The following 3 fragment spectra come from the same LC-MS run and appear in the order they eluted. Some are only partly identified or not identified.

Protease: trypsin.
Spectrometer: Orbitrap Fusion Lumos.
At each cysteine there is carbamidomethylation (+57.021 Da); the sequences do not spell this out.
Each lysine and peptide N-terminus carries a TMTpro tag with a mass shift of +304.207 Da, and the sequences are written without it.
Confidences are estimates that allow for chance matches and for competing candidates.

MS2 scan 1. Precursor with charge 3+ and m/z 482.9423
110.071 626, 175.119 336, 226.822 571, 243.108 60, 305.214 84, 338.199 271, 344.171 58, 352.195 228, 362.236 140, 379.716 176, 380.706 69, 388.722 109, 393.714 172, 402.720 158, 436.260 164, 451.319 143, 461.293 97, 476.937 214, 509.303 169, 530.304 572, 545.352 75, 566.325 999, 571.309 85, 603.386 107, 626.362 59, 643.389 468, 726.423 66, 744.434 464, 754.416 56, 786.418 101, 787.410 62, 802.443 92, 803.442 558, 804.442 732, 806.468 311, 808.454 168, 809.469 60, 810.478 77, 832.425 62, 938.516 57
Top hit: GFGHTLGNALR
Confidence: 99%
Assigned peaks: 110.071 -> imm H | 175.119 -> y1 | 243.108 -> internal GNA | 305.214 -> cleaved tag | 352.195 -> b4 2+ | 362.236 -> b1 | 393.714 -> b5-H2O 2+ | 402.720 -> b5 2+ | 476.937 -> precursor-H2O 3+ | 509.303 -> b2 | 530.304 -> y5 | 566.325 -> b3 | 571.309 -> b9-H2O 2+ | 626.362 -> y6-NH3 | 643.389 -> y6 | 726.423 -> y7-H2O | 744.434 -> y7 | 786.418 -> b5-H2O | 938.516 -> y9

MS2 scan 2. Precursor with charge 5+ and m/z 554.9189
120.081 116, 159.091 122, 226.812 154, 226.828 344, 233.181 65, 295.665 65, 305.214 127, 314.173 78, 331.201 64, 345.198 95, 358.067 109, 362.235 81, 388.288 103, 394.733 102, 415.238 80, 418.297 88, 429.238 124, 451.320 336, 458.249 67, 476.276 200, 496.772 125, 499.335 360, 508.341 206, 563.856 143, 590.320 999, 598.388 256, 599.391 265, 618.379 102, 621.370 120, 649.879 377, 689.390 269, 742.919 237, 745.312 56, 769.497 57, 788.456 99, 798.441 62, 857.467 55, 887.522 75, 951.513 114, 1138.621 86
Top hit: GNNVVVLGTQWGDEGKGK
Confidence: 99%
Assigned peaks: 159.091 -> imm W | 305.214 -> cleaved tag | 362.235 -> b1 | 451.320 -> y1 | 476.276 -> b2 | 499.335 -> y4 2+ | 508.341 -> y2 | 563.856 -> y5 2+ | 590.320 -> b3 | 621.370 -> y6 2+ | 649.879 -> y7 2+ | 689.390 -> b4 | 742.919 -> y8 2+ | 788.456 -> b5 | 798.441 -> y9-NH3 2+ | 857.467 -> y10 2+ | 887.522 -> b6

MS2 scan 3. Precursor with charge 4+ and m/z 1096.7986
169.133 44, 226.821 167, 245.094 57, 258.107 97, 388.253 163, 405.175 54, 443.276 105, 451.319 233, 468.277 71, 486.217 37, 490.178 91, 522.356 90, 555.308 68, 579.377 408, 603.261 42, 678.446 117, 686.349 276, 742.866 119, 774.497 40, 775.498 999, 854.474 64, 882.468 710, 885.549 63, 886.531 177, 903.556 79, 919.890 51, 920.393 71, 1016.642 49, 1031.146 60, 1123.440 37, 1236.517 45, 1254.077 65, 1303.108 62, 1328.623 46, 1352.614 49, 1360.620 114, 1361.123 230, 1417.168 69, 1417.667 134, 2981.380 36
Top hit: YSMPVPMM(+15.99)NIINGGEHADNNVDIQEFMIQPVGAK
Confidence: 45%
Runners-up: YSMPVPM(+15.99)MNIINGGEHADNNVDIQEFMIQPVGAK (prob. 40%)
The doubt is over which residue is modified.
Assigned peaks under the best match: 258.107 -> internal QE | 388.253 -> y5 2+ | 405.175 -> internal QEF | 451.319 -> y1 | 468.277 -> b1 | 486.217 -> internal DIQE | 490.178 -> internal PMM(+15.99)N | 522.356 -> y2 | 555.308 -> b2 | 579.377 -> y3 | 603.261 -> internal PMM(+15.99)NI | 678.446 -> y4 | 686.349 -> b3 | 775.498 -> y5 | 854.474 -> a5 | 882.468 -> b5 | 886.531 -> y6-NH3 | 903.556 -> y6 | 1016.642 -> y7 | 1303.108 -> b21 2+ | 1360.620 -> b22 2+ | 1361.123 -> b22 2+ isotope | 1417.168 -> b23 2+ | 1417.667 -> b23 2+ isotope